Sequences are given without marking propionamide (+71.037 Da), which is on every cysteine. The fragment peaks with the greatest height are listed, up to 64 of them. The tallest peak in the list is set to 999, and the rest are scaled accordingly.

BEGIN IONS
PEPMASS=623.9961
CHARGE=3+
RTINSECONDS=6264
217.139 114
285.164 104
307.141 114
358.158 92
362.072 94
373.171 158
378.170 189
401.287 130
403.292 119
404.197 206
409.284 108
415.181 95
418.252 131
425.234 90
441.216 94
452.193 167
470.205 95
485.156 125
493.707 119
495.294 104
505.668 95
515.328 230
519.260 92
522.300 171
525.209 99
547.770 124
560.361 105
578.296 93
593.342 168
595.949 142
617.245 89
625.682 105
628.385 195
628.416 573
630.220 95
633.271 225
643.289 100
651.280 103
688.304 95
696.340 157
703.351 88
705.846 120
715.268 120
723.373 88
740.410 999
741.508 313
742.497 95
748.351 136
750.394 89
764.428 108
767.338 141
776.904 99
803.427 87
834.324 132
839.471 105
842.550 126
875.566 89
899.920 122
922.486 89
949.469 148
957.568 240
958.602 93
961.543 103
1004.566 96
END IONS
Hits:
1. VDYSWYVDTILNLIR, 99%
Mods: none | Chemical formula: C88H132N20O25 | Theoretical neutral mass: 1868.9672 Da | Precursor mass error: -0.4 ppm | Intensity explained: 23% | Bond coverage: 8 of 14 | Organism: Homo sapiens | Measured neutral mass: 1868.966 Da | Cleavage: one end was not made by the enzyme | Stretches of unproven order: V1-Y3, S4-W5, Y6-V7, L13-R15
Peak identities: 378.170 b3 | 401.287 y3 | 515.328 y4 | 628.416 y5 | 633.271 b5-H2O | 651.280 b5 | 741.508 y6 | 842.550 y7 | 957.568 y8

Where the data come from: Organism of origin: Homo sapiens. Sample conditions: material: cerebral cortex; clinical group: Alzheimer disease; extract: sarkosyl-insoluble fraction. Digest: trypsin. Which instrument? timsTOF Pro.